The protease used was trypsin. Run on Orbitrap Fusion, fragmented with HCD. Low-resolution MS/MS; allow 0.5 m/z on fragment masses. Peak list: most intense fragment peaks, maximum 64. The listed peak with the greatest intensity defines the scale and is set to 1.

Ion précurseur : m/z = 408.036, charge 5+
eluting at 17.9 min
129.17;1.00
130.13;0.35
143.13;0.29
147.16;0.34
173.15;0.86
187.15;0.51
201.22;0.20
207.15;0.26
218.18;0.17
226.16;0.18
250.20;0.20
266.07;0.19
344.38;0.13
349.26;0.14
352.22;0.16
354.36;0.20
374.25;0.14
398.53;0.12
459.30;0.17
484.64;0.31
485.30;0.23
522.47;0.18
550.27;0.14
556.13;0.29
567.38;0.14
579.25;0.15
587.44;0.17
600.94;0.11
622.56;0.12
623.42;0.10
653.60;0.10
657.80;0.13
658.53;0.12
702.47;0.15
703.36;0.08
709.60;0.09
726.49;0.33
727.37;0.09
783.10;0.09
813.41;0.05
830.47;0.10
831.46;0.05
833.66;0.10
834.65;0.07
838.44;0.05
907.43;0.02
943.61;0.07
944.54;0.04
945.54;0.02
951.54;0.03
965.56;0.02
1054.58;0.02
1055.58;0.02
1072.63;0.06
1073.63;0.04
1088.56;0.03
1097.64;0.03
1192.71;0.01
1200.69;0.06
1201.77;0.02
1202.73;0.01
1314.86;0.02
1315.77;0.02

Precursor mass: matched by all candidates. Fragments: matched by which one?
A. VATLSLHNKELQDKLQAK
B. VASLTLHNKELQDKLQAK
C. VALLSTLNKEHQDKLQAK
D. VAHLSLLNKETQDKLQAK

B, sequence VASLTLHNKELQDKLQAK.

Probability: 99%
Fragment assignments:
m/z 129.17: y1-H2O
m/z 143.13: a2
m/z 147.16: y1
m/z 201.22: y2-NH3
m/z 218.18: y2
m/z 459.30: y4
m/z 522.47: y13(3+)
m/z 556.13: y14(3+)
m/z 567.38: b6-H2O
m/z 587.44: y5
m/z 600.94: y10(2+)
m/z 657.80: y11(2+)
m/z 702.47: y6
m/z 703.36: y6 isotope
m/z 726.49: y12(2+)
m/z 783.10: y13(2+)
m/z 813.41: y7-NH3
m/z 830.47: y7
m/z 831.46: y7 isotope
m/z 833.66: y14(2+)
m/z 943.61: y8
m/z 944.54: y8 isotope
m/z 1054.58: y9-H2O
m/z 1072.63: y9
m/z 1073.63: y9 isotope
m/z 1200.69: y10
m/z 1201.77: y10 isotope
m/z 1314.86: y11
m/z 1315.77: y11 isotope